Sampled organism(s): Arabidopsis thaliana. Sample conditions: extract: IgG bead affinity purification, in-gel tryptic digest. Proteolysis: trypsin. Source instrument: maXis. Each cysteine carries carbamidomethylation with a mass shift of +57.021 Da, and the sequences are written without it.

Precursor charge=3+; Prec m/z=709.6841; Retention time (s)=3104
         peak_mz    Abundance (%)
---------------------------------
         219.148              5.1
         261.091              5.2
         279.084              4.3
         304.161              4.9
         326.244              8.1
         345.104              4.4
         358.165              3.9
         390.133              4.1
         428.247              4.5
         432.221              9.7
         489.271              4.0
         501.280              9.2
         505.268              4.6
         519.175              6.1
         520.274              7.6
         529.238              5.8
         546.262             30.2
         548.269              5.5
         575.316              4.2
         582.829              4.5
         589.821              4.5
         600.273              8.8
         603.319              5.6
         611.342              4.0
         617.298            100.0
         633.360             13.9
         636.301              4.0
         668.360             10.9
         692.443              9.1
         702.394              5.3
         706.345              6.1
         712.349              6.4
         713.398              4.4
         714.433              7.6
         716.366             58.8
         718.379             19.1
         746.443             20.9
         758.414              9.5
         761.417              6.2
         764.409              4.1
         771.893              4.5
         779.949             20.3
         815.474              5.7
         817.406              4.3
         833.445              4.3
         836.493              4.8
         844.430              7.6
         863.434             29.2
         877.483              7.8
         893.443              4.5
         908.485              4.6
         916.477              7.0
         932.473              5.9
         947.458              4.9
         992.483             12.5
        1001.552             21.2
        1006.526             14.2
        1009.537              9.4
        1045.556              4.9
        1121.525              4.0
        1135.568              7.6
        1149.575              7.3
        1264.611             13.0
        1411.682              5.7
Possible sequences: {"IKDYLLMEEEFVANQER": 0.99}
Mods: none
Calculated mass: 2126.0354 Da
Precursor mass error: -2.3 ppm
Matched intensity: 58%
Cleavages seen: 12 of 16
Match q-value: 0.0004
Assigned peaks: 261.091 -> ME internal, 304.161 -> y2, 390.133 -> MEE internal, 432.221 -> y3, 505.268 -> DYLL internal, 519.175 -> MEEE internal, 520.274 -> b4, 529.238 -> y4-NH3, 546.262 -> y4, 600.273 -> y5-NH3, 617.298 -> y5, 633.360 -> b5, 706.345 -> b11(2+), 716.366 -> y6, 746.443 -> b6, 863.434 -> y7, 877.483 -> b7, 992.483 -> y8, 1006.526 -> b8, 1121.525 -> y9, 1135.568 -> b9, 1264.611 -> b10, 1411.682 -> b11
Further peaks fit a co-eluting peptide: M[+15.9949]MMTFSVFPSPK, 2+, precursor 709.83. Ions: 279.084 -> b2, 428.247 -> y4, 575.316 -> y5, 761.417 -> y7, 908.485 -> y8, 1009.537 -> y9